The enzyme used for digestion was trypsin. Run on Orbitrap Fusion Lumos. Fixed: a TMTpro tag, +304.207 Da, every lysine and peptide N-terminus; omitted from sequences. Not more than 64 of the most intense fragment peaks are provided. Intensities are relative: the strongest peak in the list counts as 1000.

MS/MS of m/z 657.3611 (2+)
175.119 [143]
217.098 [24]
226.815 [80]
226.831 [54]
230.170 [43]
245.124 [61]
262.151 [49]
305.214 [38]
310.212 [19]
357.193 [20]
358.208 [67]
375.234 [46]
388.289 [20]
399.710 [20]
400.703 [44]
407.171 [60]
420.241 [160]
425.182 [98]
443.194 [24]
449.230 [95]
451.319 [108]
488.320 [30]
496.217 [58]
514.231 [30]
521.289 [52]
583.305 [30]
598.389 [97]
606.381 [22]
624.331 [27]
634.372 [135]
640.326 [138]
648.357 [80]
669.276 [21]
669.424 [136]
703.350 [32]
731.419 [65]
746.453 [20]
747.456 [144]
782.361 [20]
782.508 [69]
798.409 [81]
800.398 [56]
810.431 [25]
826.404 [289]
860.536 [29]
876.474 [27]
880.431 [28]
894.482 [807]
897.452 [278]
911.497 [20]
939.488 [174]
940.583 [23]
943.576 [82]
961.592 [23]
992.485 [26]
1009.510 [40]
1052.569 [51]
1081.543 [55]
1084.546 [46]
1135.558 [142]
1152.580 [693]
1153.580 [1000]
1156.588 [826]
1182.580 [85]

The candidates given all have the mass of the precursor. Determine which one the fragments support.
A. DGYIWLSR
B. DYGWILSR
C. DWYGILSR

The answer is B. Matched b and y ions stand at 8 for A, 12 for B and 9 for C.

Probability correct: 99%
Explained peaks: y_1 = 175.119; y_2-NH3 = 245.124; y_2 = 262.151; whole tag = 305.214; internal-GWI = 357.193; y_3-NH3 = 358.208; y_3 = 375.234; internal-YGW = 407.171; b_1 = 420.241; y_4 = 488.320; b_2 = 583.305; b_3 = 640.326; prec-H2O 2+ = 648.357; y_6 = 731.419; a_4 = 798.409; b_4 = 826.404; y_7-H2O = 876.474; y_7 = 894.482; a_5 = 911.497; b_5 = 939.488; b_6 = 1052.569
Probably co-isolated: ESILLTIPPGSQAGQR (3+, m/z 657.71): b_2 = 521.289; b_3 = 634.372; y_7 = 703.350; b_4 = 747.456; y_8 = 800.398; b_5 = 860.536; y_9 = 897.452; b_6 = 961.592